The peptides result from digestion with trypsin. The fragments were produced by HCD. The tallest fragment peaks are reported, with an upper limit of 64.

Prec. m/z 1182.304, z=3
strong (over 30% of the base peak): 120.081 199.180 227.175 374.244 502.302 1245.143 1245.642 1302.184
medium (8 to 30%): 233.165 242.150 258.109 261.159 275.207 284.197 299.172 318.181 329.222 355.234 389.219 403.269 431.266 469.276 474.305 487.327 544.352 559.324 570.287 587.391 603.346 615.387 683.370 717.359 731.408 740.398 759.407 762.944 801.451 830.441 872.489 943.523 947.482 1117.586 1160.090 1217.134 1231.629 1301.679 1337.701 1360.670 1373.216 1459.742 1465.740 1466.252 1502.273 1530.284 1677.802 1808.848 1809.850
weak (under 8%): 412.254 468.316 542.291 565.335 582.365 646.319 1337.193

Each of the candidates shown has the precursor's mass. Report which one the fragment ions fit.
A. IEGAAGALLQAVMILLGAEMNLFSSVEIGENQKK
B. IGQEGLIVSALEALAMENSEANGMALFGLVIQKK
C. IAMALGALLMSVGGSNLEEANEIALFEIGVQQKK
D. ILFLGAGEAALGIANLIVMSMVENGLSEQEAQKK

D
Counting the matched b and y ions gives 4 for A, 3 for B, 2 for C and 25 for D.

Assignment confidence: high
Explained peaks:
mz,ion
227.18,b2+
374.24,b3+
1245.64,y23++ isotope
199.18,a2+
1245.14,y23++
1302.18,y24++ isotope
120.08,F immonium
947.48,y8+
474.31,y4+
1360.67,y12+
233.17,internal LF-CO
872.49,b9+
261.16,internal LF
1466.25,y28++ isotope
389.22,internal FLGA
1117.59,y10+
1231.63,y11+
431.27,internal LFLG
801.45,b8+
1301.68,y24++
587.39,a6+
355.23,internal ALGI
1677.80,y15+
943.52,b10+
731.41,y6+
299.17,internal IAN
318.18,internal FLG
275.21,y2+
1459.74,y13+
1809.85,y16+ isotope
615.39,b6+
1160.09,y21++
284.20,internal LGI
603.35,y5+
544.35,b5+
403.27,y3+
487.33,b4+
258.11,internal EQ
242.15,internal LGA
1465.74,y28++
1808.85,y16+
1337.19,y25++
412.25,internal IANL